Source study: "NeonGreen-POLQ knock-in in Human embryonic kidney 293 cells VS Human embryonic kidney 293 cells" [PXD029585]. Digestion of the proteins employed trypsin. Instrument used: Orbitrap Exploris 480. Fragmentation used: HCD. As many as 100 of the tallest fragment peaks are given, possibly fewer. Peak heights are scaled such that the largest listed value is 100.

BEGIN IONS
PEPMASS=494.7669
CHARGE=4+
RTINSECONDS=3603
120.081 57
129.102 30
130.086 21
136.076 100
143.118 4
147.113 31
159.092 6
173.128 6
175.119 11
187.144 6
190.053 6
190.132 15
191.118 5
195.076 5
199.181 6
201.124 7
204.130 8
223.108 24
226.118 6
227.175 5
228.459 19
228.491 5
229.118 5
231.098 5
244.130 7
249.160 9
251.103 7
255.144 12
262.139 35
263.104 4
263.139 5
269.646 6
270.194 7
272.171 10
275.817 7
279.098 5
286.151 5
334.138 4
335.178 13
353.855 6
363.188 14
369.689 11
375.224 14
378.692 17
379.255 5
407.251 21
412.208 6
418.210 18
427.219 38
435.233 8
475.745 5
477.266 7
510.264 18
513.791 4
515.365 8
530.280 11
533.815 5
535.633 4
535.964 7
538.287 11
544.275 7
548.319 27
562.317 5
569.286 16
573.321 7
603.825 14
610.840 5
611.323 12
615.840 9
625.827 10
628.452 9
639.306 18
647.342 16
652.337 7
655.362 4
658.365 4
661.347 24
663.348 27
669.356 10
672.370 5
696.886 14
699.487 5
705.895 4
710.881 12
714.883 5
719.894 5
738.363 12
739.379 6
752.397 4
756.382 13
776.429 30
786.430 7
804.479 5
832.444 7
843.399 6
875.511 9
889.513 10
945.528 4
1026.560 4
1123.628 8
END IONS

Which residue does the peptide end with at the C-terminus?
Arginine, i.e. R.

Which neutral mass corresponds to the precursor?
That works out to 1975.038 Da: (m/z − 1.00728) × 4.

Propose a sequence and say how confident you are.
RLHFDSPPHLLDIYPR (0.99)

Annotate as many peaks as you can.
120.081 [Imm-F] | 136.076 [Imm-Y] | 175.119 [y1] | 199.181 [internal LL-CO] | 201.124 [internal LD-CO] | 204.130 [b3++] | 227.175 [internal LL] | 229.118 [internal LD] | 255.144 [y2-NH3] | 263.104 [internal FD] | 270.194 [b2] | 272.171 [y2] | 335.178 [b5++] | 363.188 [b9+++] | 369.689 [b6-H2O++] | 378.692 [b6++] | 379.255 [a3] | 407.251 [b3] | 418.210 [y3-NH3] | 427.219 [b7++] | 435.233 [y3] | 475.745 [b8++] | 513.791 [y8++] | 544.275 [b9++] | 548.319 [y4] | 562.317 [y9++] | 610.840 [y10++] | 663.348 [y5] | 669.356 [b5] | 738.363 [b6-H2O] | 756.382 [b6] | 776.429 [y6] | 889.513 [y7] | 1026.560 [y8] | 1123.628 [y9]

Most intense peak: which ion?
That peak, m/z 136.076, is Imm-Y: the immonium ion of tyrosine.